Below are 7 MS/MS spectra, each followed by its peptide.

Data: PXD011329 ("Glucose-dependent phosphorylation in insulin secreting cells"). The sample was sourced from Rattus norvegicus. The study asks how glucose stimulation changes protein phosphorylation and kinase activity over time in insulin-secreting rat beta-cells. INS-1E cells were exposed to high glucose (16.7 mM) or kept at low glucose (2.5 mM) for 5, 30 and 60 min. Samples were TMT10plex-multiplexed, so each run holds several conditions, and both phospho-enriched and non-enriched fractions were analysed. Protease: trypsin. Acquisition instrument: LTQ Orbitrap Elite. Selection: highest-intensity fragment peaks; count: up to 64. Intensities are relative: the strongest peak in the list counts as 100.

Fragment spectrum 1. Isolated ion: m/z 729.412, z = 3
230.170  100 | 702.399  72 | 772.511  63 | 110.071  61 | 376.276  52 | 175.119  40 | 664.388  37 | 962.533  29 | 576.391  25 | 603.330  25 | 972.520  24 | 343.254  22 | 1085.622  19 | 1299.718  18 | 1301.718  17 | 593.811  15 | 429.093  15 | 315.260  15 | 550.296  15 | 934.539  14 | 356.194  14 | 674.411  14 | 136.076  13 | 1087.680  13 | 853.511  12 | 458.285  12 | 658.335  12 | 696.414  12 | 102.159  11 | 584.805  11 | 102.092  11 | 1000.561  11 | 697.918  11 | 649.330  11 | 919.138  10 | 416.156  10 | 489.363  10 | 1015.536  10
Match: [TMT6plex]-SAASGVPYHSEVPVSLK[TMT6plex] (almost certain)
Fragment ions: Imm-H at 110.071, Imm-Y at 136.076, whole tag at 230.170, y1 at 376.276, y2 at 489.363, b9 2+ at 550.296, y3 at 576.391, b10-H2O 2+ at 584.805, b10 2+ at 593.811, b5 at 603.330, b11-H2O 2+ at 649.330, b11 2+ at 658.335, b6 at 702.399, y5 at 772.511, b8 at 962.533

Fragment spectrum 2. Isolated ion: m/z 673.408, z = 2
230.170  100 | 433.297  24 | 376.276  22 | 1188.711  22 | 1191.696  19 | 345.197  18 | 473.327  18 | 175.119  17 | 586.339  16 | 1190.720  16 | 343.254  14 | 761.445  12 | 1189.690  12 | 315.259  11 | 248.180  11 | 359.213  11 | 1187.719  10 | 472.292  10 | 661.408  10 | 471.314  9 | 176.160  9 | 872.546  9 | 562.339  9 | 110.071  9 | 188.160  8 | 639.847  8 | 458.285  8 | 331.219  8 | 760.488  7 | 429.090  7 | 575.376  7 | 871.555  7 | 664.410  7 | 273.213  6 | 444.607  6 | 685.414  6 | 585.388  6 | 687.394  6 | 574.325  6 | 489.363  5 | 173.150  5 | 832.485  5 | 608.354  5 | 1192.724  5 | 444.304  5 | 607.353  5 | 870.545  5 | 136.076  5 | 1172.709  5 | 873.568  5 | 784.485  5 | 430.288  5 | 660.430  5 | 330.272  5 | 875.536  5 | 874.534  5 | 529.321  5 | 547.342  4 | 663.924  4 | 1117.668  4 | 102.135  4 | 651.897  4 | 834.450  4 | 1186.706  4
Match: [TMT6plex]-DIQVVEGK[TMT6plex] (almost certain)
Fragment ions: whole tag at 230.170, b1 at 345.197, y1 at 376.276, a2 at 430.288, y2 at 433.297, b2 at 458.285, y3 at 562.339, b3 at 586.339, y4 at 661.408, parent-H2O 2+ at 664.410, b4 at 685.414, y5 at 760.488, b5 at 784.485

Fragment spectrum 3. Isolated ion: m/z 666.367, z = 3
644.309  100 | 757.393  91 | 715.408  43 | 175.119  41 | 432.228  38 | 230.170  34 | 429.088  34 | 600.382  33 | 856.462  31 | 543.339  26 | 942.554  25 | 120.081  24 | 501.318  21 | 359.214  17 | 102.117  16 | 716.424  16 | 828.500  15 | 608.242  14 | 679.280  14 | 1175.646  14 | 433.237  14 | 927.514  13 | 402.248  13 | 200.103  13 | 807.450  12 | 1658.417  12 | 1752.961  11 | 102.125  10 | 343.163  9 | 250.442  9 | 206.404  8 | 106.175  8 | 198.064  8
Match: [TMT6plex]-SDPDLVAQNIDVVLNR (almost certain)
Fragment ions: y1 at 175.119, internal-AQ at 200.103, whole tag at 230.170, internal-NID at 343.163, y3 at 402.248, b2 at 432.228, y4 at 501.318, y5 at 600.382, b4 at 644.309, y6 at 715.408, b5 at 757.393, y7 at 828.500, b6 at 856.462, b7 at 927.514, y8 at 942.554

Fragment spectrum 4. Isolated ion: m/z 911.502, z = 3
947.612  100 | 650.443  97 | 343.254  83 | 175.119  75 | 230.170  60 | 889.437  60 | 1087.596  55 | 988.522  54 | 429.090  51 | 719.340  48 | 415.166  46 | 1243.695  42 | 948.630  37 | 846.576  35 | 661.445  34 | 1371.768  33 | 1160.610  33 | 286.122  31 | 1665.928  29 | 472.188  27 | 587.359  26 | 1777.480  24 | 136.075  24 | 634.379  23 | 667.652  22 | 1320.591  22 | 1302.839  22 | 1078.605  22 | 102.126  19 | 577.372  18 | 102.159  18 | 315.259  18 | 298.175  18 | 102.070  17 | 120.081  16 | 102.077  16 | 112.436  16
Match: [TMT6plex]-LPPLPVTPGMEGAGVVVAVGEGVSDR (highly likely)
Fragment ions: y1 at 175.119, whole tag at 230.170, internal-PGM at 286.122, internal-PVT at 298.175, a1 at 315.259, b1 at 343.254, internal-PGME at 415.166, internal-PGMEG at 472.188, b4 at 650.443, y7 at 719.340, b6 at 846.576, y9 at 889.437, b7 at 947.612

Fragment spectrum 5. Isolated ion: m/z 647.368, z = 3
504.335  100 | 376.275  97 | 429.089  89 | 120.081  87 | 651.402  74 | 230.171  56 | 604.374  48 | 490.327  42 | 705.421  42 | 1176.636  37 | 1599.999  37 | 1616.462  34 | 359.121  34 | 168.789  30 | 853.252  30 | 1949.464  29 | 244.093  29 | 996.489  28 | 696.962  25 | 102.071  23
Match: [TMT6plex]-LFNTLNEDLFQK[TMT6plex] (almost certain)
Fragment ions: Imm-F at 120.081, whole tag at 230.171, internal-NE at 244.093, internal-NED at 359.121, y1 at 376.275, b2 at 490.327, y2 at 504.335, b3 at 604.374, y3 at 651.402, b4 at 705.421

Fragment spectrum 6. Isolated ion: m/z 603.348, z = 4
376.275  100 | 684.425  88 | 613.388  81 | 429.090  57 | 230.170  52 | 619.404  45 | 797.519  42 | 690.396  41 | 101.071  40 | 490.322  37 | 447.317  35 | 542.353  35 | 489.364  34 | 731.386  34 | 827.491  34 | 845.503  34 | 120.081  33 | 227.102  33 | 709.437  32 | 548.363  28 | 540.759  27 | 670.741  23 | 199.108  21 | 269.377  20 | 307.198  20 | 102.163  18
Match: [TMT6plex]-ALQAAIQQLAEAQPEATAK[TMT6plex] (almost certain)
Fragment ions: Imm-Q at 101.071, internal-PE-CO at 199.108, internal-PE at 227.102, whole tag at 230.170, y1 at 376.275, y2 at 447.317, b3 at 542.353, y3 at 548.363, b4 at 613.388, y4 at 619.404, b5 at 684.425, b6 at 797.519, y6-H2O at 827.491, y6 at 845.503

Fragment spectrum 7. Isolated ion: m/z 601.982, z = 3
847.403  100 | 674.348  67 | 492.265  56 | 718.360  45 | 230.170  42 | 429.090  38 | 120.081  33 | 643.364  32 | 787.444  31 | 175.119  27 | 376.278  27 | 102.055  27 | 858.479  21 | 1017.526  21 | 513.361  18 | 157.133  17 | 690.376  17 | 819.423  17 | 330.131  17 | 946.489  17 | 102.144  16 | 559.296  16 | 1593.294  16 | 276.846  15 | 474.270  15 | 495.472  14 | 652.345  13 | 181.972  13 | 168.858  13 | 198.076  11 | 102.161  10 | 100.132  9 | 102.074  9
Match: [TMT6plex]-DFPEEVAIAEELGR (almost certain)
Fragment ions: Imm-E at 102.055, Imm-F at 120.081, y1 at 175.119, whole tag at 230.170, internal-AEE at 330.131, y4 at 474.270, b2 at 492.265, y6 at 674.348, b4 at 718.360, y7 at 787.444, b5 at 847.403, y8 at 858.479, b6 at 946.489, b7 at 1017.526